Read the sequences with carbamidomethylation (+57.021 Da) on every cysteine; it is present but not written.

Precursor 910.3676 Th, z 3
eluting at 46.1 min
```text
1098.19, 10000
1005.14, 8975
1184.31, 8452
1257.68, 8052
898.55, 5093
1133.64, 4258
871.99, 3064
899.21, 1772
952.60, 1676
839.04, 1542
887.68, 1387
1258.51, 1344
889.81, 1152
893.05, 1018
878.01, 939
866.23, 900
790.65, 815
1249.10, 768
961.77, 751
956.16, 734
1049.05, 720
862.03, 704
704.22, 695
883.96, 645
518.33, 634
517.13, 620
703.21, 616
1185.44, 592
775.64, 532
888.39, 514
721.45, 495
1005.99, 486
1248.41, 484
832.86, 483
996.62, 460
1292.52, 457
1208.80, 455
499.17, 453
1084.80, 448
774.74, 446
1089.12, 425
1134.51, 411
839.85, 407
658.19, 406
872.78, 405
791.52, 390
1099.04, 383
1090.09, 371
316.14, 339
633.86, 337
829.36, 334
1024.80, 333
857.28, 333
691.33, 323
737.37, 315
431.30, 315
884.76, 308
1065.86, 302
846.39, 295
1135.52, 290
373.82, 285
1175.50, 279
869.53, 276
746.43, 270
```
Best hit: NTFTAWSEEDS(+79.97)DYEIDDRDVNK
ID confidence: 75%
Other candidates: NTFTAWS(+79.97)EEDSDYEIDDRDVNK (20%)
Protein's organism: Mus musculus
Observed mass: 2728.081 Da
Annotated peaks for the first candidate:
746.43  y6+
691.33  y11++
774.74  y12++
1005.14  y16++
1098.19  y17++
1133.64  y18++
1184.31  y19++
1257.68  y20++
839.04  y20+++
721.45  b6+
952.60  y15-H2O++
1049.05  y17-H3PO4++
829.36  b14-H3PO4++
878.01  precursor-H3PO4+++

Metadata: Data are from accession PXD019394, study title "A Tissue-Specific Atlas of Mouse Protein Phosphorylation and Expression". Sampled organism(s): Mus musculus. Tissue protein extracts separated by SDS-PAGE (65 µg), gel slices digested in-gel with trypsin; phosphopeptides enriched by SCX fractionation and IMAC; LC-MS/MS on LTQ-Velos-Orbitrap. The sample: run type: fraction series; material: testis; extract: phosphopeptides, SCX-IMAC enrichment; fraction: 8. Protease used: trypsin. Ions fragmented via CID. The fragment scans are low resolution (about ±0.5 m/z).